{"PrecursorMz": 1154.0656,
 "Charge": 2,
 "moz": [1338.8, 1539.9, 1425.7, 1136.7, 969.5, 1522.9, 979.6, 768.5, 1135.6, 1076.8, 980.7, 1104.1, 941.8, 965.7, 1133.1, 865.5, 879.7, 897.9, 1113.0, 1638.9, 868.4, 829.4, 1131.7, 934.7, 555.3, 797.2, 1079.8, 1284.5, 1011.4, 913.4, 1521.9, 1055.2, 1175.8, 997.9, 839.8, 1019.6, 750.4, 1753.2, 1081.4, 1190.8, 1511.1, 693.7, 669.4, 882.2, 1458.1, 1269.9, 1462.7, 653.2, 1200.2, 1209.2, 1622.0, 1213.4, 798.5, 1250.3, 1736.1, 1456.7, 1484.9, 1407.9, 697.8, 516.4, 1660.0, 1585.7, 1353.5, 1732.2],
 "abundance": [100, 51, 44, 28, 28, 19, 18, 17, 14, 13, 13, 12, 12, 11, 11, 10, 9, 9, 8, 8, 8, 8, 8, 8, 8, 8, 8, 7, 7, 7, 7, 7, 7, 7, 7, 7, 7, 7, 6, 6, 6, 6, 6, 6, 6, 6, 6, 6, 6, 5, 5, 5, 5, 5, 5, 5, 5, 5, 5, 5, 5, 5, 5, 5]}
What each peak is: 965.7: y8; 1338.8: y11; 1425.7: y12; 1539.9: y13; 1638.9: y14; 555.3: b4; 669.4: b5; 768.5: b6; 969.5: b8; 1585.7: b13; 1407.9: y12-H2O; 1521.9: y13-H2O; 1522.9: y13-NH3; 1622.0: y14-NH3; 941.8: y16-H2O++; 750.4: b6-H2O; 865.5: b7-NH3
First choice: DYEFNVNSPEFQDLELLVK[+8.0142] (90%)
Theoretical neutral mass: 2306.1198 Da
Precursor error: -1.4 ppm
Cleavages seen: 7 of 18
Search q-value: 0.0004
Protein match: Protein DltD (dltD, A0A0H3K6Z5)
Location: 276-294
Observed mass: 2306.117 Da
Residues the ladder does not order: D1-F4, P9-F11, Q12-D13, L14-K19

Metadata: The sample comes from Staphylococcus aureus subsp. aureus str. Newman. Experimental condition: strain: Newman; material: cells; medium: chemically defined medium without methionine; treatment: methionine addition after methionine deprivation; dose: 10 mM methionine. Protease for the digest: trypsin. Low-resolution MS/MS; allow 0.5 m/z on fragment masses.